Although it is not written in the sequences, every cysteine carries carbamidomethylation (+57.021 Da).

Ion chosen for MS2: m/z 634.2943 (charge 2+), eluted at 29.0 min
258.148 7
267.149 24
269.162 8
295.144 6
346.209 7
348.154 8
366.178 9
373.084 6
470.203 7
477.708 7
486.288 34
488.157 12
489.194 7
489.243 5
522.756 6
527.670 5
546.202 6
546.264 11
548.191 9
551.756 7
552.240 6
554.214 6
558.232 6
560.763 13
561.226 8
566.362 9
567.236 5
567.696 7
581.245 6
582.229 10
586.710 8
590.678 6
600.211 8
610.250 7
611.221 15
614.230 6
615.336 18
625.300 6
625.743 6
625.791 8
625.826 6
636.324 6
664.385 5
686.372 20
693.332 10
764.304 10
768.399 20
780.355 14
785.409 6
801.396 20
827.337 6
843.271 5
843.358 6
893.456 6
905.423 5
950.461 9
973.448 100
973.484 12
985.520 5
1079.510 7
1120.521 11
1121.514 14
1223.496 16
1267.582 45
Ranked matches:
1. FFGDDAEPIEK (confidence 0.99)
Modifications: none | Monoisotopic mass: 1266.5768 Da | Intensity explained: 49% | Organism: Caulobacter vibrioides | Residues the ladder does not order: G3-D4, P8-K11
Peaks accounted for: {"y2-H2O": 258.148, "a2": 267.149, "b2": 295.144, "y4": 486.288, "y10-H2O++": 551.756, "y10-NH3++": 552.240, "y10++": 560.763, "b5": 582.229, "y5": 615.336, "precursor-H2O++": 625.300, "precursor-NH3++": 625.791, "y6": 686.372, "y7": 801.396, "y9": 973.448, "y10": 1120.521, "y10 13C": 1121.514, "precursor": 1267.582}

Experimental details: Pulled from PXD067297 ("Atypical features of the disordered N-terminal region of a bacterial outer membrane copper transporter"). The analysed material came from Caulobacter vibrioides NA1000. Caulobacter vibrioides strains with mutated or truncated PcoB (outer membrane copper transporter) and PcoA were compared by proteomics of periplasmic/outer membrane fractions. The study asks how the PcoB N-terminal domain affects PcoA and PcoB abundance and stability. Sample conditions: strain: NA1000; medium: PYE. Proteins were cut into peptides with trypsin. MS/MS acquired on timsTOF Pro.